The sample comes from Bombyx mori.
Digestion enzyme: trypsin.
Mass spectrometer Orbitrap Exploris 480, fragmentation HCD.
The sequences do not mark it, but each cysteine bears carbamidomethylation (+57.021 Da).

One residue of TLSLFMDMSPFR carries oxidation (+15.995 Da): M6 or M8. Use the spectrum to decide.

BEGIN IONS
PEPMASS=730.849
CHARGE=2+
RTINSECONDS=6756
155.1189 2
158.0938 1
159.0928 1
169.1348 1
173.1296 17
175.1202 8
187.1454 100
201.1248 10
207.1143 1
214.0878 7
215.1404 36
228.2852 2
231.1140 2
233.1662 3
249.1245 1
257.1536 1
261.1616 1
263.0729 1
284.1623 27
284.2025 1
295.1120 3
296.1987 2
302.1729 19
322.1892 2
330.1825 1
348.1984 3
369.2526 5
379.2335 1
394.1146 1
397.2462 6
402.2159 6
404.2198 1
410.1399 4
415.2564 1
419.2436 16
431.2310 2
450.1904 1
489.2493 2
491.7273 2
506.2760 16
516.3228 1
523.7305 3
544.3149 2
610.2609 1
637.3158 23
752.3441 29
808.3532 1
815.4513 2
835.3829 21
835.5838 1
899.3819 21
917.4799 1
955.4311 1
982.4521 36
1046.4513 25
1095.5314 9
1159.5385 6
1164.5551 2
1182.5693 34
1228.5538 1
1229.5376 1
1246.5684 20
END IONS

Fits M6, not M8: y(5) at 637.3158 and y(6) at 752.3441. The site turns out to be M6: TLSLFM[+15.9949]DMSPFR.

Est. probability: 0.90
Peak annotations: {"175.12": "y(1)", "322.19": "y(2)", "419.24": "y(3)", "506.28": "y(4)", "637.32": "y(5)", "752.34": "y(6)", "899.38": "y(7)", "450.19": "y(7)++", "1046.45": "y(8)", "523.73": "y(8)++", "1159.54": "y(9)", "1246.57": "y(10)", "215.14": "b(2)", "302.17": "b(3)", "415.26": "b(4)", "955.43": "b(8)", "158.09": "y(1)-NH3", "402.22": "y(3)-NH3", "489.25": "y(4)-NH3", "835.38": "y(7)-CH4SO", "982.45": "y(8)-CH4SO", "491.73": "y(8)-CH4SO++", "1095.53": "y(9)-CH4SO", "1182.57": "y(10)-CH4SO", "1228.55": "y(10)-H2O", "1229.54": "y(10)-NH3", "284.16": "b(3)-H2O", "397.25": "b(4)-H2O", "544.31": "b(5)-H2O", "187.15": "a(2)", "173.13": "LS-CO internal", "201.12": "LS internal", "233.17": "LF-CO internal", "261.16": "LF internal", "263.07": "M[+15.9949]D internal", "295.11": "FM[+15.9949] internal", "394.11": "M[+15.9949]DM internal", "410.14": "FM[+15.9949]D internal"}